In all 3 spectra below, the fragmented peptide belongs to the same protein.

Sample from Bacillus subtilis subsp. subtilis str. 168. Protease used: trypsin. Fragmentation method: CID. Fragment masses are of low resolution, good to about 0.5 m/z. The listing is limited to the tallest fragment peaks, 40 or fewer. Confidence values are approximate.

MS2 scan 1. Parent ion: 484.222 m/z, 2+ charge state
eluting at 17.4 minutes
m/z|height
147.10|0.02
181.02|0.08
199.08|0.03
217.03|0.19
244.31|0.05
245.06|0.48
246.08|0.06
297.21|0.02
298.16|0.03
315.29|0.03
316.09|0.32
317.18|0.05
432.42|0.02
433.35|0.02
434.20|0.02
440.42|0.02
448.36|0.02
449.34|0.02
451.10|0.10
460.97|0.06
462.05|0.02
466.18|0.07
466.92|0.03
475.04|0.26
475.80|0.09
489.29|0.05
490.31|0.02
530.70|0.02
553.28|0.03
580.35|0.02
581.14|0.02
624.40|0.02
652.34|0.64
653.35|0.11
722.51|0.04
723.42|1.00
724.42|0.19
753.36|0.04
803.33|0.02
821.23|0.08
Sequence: DEAYGDAVK (confidence 99%)
Annotated peaks:
147.10 → y1
217.03 → a2
245.06 → b2
298.16 → b3-H2O
316.09 → b3
317.18 → y3
451.10 → a4
475.04 → precursor-H2O^2
489.29 → y5
490.31 → y5+i
652.34 → y6
653.35 → y6+i
723.42 → y7
724.42 → y7+i
803.33 → b8-H2O
821.23 → b8

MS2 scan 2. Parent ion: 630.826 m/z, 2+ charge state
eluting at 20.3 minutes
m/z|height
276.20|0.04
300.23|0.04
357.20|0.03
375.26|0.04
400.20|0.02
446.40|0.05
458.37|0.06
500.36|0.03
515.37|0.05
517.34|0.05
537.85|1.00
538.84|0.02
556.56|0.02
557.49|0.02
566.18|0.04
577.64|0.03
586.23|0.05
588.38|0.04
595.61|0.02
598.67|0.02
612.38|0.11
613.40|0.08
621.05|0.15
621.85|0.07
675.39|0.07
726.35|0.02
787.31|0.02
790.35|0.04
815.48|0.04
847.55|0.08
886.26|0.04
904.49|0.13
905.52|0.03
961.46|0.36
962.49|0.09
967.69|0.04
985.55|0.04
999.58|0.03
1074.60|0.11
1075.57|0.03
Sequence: SVIGGGDSAAAVEK (confidence 99%)
Annotated peaks:
276.20 → y2
300.23 → b3
375.26 → y3
446.40 → y4
500.36 → y5-NH3
517.34 → y5
537.85 → y12^2
586.23 → b7
588.38 → y6
675.39 → y7
726.35 → b9-H2O
790.35 → y8
815.48 → b10
847.55 → y9
904.49 → y10
905.52 → y10+i
961.46 → y11
962.49 → y11+i
985.55 → b12
1074.60 → y12
1075.57 → y12+i

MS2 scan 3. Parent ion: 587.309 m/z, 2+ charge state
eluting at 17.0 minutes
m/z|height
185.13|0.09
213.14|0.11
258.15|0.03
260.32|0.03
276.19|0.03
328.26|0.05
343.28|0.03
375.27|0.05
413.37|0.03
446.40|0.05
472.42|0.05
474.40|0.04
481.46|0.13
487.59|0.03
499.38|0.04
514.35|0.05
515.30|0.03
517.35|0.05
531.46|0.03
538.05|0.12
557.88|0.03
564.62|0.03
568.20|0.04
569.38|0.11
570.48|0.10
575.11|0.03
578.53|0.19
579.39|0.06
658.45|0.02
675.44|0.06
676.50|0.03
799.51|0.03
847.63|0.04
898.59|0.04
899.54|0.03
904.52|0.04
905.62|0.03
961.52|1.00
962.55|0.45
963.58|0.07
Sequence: VIGGGDSAAAVEK (confidence 99%)
Annotated peaks:
185.13 → a2
213.14 → b2
258.15 → y2-H2O
276.19 → y2
375.27 → y3
446.40 → y4
481.46 → y11^2
517.35 → y5
538.05 → y12^2
578.53 → precursor-H2O^2
658.45 → y7-NH3
675.44 → y7
676.50 → y7+i
799.51 → b10
847.63 → y9
898.59 → b11
899.54 → b11+i
904.52 → y10
905.62 → y10+i
961.52 → y11
962.55 → y11+i

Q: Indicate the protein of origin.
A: Phosphoglycerate kinase (pgk, P40924).

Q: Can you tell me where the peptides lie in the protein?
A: DEAYGDAVK (92-100), SVIGGGDSAAAVEK (346-359), VIGGGDSAAAVEK (347-359).

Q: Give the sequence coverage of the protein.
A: 23 of 394 residues; coverage 6%.